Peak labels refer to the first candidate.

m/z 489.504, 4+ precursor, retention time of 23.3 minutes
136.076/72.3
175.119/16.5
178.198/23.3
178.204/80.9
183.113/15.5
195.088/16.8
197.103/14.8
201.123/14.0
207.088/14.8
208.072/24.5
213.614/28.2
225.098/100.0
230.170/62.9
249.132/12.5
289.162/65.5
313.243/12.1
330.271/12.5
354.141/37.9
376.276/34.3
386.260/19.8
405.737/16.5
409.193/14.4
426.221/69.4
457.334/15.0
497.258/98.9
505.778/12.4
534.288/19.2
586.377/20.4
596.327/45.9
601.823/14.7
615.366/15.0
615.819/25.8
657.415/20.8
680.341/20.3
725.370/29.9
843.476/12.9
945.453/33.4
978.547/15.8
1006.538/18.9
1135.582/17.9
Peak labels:
imm. Y	136.076
y1	175.119
HG internal	195.088
a2	197.103
b2-H2O	207.088
y4^2+	213.614
b2	225.098
whole tag	230.170
y5^2+	249.132
y3	289.162
b3	354.141
b5^2+	405.737
y4-NH3	409.193
y4	426.221
VK[TMT6plex] internal	457.334
y5	497.258
b7^2+	505.778
b8^2+	534.288
EVK[TMT6plex] internal	586.377
y6	596.327
K[TMT6plex]AEG internal	615.366
b9^2+	615.819
EVK[TMT6plex]A internal	657.415
b10^2+	680.341
y7	725.370
y9	945.453
What it could be:
  SHEVK[TMT6plex]AEGYEVAHGGR, near certain, 99%
Mods: a TMT 6/10/11-plex tag on K5; Calculated mass: 1953.9860 Da; Intensity explained: 74%; Cleavages seen: 11 of 15; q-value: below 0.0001; Protein match: Serine/threonine-protein phosphatase 5 (Ppp5c, Q60676); Species: Mus musculus; Order taken from the database: S1-H2, V4-K5, A6-E7

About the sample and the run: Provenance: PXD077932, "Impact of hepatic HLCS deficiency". Organism: Mus musculus. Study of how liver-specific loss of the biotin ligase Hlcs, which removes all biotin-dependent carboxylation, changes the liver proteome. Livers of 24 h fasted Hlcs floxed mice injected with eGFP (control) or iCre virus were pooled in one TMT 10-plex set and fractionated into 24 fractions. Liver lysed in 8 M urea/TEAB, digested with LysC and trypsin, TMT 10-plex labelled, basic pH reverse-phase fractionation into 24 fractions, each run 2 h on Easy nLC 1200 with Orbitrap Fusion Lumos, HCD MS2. Experimental condition: run type: fraction series; material: liver; genotype: Hlcs floxed; time: 24 h fasted; tmt mix: eGFP-injected control and iCre-injected Hlcs liver knockout; fraction: 3. The digesting enzyme was trypsin. Instrument: Orbitrap Fusion Lumos, HCD.